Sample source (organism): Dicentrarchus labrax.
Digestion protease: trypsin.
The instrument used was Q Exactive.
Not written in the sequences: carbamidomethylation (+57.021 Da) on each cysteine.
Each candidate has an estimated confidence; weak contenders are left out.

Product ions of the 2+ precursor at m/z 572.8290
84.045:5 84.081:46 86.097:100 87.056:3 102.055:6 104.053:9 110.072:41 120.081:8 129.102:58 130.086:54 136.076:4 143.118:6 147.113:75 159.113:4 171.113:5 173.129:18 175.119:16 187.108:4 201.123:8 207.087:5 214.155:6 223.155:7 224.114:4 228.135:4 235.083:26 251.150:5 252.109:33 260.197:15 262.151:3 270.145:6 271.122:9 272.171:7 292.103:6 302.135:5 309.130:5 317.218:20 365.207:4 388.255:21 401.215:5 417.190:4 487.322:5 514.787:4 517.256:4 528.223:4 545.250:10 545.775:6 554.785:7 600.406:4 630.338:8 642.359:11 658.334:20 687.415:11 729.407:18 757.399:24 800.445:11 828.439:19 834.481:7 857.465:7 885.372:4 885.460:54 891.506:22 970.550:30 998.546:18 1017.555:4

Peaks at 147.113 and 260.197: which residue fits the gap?
The residue matching the gap of 113.084 is leucine or isoleucine (L/I), residue mass 113.084.

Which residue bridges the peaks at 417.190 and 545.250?
Observed difference: 128.060. Matching residue: glutamine (Q). Residue mass: 128.059.

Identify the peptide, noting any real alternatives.
* MREQLVAGLK	very high

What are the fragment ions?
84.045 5 Imm-E-H2O
84.081 46 Imm-K-NH3
86.097 100 Imm-L/I
87.056 3 unknown
102.055 6 Imm-E
104.053 9 Imm-M
110.072 41 unknown
120.081 8 unknown
129.102 58 y(1)-H2O
130.086 54 y(1)-NH3
136.076 4 unknown
143.118 6 int(VA-CO)
147.113 75 y(1)
159.113 4 unknown
171.113 5 int(VA)
173.129 18 unknown
175.119 16 unknown
187.108 4 unknown
201.123 8 unknown
207.087 5 unknown
214.155 6 unknown
223.155 7 unknown
224.114 4 unknown
228.135 4 int(VAG)
235.083 26 unknown
251.150 5 unknown
252.109 33 unknown
260.197 15 y(2)
262.151 3 unknown
270.145 6 unknown
271.122 9 b(2)-NH3
272.171 7 unknown
292.103 6 unknown
302.135 5 unknown
309.130 5 unknown
317.218 20 y(3)
365.207 4 unknown
388.255 21 y(4)
401.215 5 unknown
417.190 4 b(3)
487.322 5 y(5)
514.787 4 unknown
517.256 4 a(4)
528.223 4 b(4)-NH3
545.250 10 b(4)
545.775 6 unknown
554.785 7 unknown
600.406 4 y(6)
630.338 8 a(5)
642.359 11 unknown
658.334 20 b(5)
687.415 11 unknown
729.407 18 a(6)
757.399 24 b(6)
800.445 11 a(7)
828.439 19 b(7)
834.481 7 unknown
857.465 7 a(8)
885.372 4 unknown
885.460 54 b(8)
891.506 22 unknown
970.550 30 a(9)
998.546 18 b(9)
1017.555 4 unknown

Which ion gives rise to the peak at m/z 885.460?
The identity of the m/z 885.460 peak is b(8): the first 8 residues (MREQLVAG), charge 1+.